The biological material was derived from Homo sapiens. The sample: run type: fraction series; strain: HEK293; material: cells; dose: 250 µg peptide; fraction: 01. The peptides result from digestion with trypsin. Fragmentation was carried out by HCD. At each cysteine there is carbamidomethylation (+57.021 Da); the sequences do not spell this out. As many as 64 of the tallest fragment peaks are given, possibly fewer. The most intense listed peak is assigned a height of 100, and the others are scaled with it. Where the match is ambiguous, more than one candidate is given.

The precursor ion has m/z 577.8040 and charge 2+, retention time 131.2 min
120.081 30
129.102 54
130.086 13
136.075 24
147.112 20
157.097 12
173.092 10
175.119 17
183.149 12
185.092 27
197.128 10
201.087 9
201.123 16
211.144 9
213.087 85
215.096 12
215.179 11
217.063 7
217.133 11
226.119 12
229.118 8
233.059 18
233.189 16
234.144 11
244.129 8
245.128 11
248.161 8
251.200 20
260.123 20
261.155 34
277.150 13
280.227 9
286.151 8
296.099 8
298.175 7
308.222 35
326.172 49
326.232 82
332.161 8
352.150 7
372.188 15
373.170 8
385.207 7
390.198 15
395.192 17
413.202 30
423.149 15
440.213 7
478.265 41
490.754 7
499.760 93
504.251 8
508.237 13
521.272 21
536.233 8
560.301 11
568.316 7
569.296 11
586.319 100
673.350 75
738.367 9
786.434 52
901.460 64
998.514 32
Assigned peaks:
m/z 147.112: y1 +K
m/z 261.155: y2 +N
m/z 390.198: y3 +E
m/z 586.319: y5 +PV
m/z 673.350: y6 +S
m/z 786.434: y7 +L
m/z 901.460: y8 +D
m/z 998.514: y9 +P
m/z 499.760: y9²⁺
m/z 157.097: b1 +(carb)-L
m/z 569.296: b5
m/z 130.086: y1-NH3
m/z 244.129: y2-NH3
m/z 372.188: y3-H2O
m/z 373.170: y3-NH3
m/z 385.207: y7-NH3²⁺
m/z 490.754: y9-H2O²⁺
m/z 129.102: a1
m/z 185.092: internal SP
m/z 197.128: internal PV
m/z 201.123: internal LS
m/z 213.087: internal PD
m/z 229.118: internal DL
m/z 298.175: internal LSP
m/z 326.172: internal PDL
m/z 413.202: internal PDLS
m/z 440.213: internal PVEN
Proposed peptides: {"(carb)-LPDLSPVENK": "confident"}
Modified residues: carbamylation on the N-terminus
Monoisotopic mass: 1153.5979 Da
Error: -3.9 ppm
Explained intensity: 59%
Backbone bonds with an ion: 8 of 9
From protein: Protein PRRC2C (PRRC2C, Q9Y520)
Location: 2101-2110
Neutral mass: 1153.593 Da
Order taken from the database: P6-V7